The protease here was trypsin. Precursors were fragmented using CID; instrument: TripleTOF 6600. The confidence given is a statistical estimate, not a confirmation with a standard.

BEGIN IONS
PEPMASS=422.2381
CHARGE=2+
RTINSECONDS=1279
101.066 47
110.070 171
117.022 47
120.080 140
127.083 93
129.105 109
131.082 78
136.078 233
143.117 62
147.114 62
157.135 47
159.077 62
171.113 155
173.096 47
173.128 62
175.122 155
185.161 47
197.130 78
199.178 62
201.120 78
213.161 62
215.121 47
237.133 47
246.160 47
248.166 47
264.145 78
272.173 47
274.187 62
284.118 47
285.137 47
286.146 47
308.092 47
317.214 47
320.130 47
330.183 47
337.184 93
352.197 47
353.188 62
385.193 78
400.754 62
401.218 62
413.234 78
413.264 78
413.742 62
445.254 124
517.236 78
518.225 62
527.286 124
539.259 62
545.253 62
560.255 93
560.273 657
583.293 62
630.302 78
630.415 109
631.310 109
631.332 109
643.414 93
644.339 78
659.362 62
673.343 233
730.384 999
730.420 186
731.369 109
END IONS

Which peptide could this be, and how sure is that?
1) LGIDGNVR	0.99

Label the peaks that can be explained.
y1 at 175.122; y2 at 274.187; y4 at 445.254; y5 at 560.273; y6++ at 337.184; y7 at 730.384; b2 at 171.113; a2 at 143.117; precursor-H2O++ at 413.234

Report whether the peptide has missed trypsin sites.
No site was missed.

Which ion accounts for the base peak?
m/z 730.384: y7, the last 7 residues (GIDGNVR), charge 1+.